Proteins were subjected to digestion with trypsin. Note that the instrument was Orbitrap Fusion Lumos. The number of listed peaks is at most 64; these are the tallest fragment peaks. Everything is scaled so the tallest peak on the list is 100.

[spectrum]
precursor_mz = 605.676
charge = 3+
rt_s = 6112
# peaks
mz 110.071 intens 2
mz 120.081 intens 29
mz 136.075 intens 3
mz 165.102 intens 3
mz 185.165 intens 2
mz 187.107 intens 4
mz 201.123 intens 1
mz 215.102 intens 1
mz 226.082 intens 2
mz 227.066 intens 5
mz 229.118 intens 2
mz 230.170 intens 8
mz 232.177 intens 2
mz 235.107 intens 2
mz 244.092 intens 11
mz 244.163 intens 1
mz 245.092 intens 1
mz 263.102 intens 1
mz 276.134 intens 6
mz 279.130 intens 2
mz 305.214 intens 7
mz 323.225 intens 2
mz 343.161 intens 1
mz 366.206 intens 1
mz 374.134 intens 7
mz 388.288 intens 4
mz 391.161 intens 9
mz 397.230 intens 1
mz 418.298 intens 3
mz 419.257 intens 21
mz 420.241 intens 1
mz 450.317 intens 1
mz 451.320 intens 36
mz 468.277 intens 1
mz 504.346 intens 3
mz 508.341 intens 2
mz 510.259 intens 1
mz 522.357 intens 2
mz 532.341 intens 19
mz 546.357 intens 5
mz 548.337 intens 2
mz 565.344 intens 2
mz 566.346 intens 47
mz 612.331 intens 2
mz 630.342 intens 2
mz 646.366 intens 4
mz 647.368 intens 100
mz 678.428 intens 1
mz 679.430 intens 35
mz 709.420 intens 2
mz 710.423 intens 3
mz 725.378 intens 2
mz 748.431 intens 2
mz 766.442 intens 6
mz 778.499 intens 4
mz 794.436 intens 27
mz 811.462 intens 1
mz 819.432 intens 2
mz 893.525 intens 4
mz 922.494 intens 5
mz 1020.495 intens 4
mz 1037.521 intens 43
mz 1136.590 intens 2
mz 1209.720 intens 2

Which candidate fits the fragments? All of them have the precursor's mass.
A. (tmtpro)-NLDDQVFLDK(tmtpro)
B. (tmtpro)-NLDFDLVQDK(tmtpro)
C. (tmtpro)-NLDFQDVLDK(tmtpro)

Answer: C ((tmtpro)-NLDFQDVLDK(tmtpro)).

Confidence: 99%
Peak annotations: 120.081 [F immonium]; 187.107 [internal-DV-CO]; 201.123 [internal-LD-CO]; 215.102 [internal-DV]; 229.118 [internal-LD]; 235.107 [internal-DF-CO]; 244.092 [internal-QD]; 263.102 [internal-DF]; 276.134 [internal-FQ]; 305.214 [whole tag]; 343.161 [internal-QDV]; 391.161 [internal-DFQ]; 419.257 [b1]; 451.320 [y1]; 504.346 [a2]; 532.341 [b2]; 548.337 [y2-H2O]; 566.346 [y2]; 630.342 [b3-NH3]; 647.368 [b3]; 679.430 [y3]; 766.442 [a4]; 778.499 [y4]; 794.436 [b4]; 893.525 [y5]; 922.494 [b5]; 1020.495 [b6-NH3]; 1037.521 [b6]; 1136.590 [b7]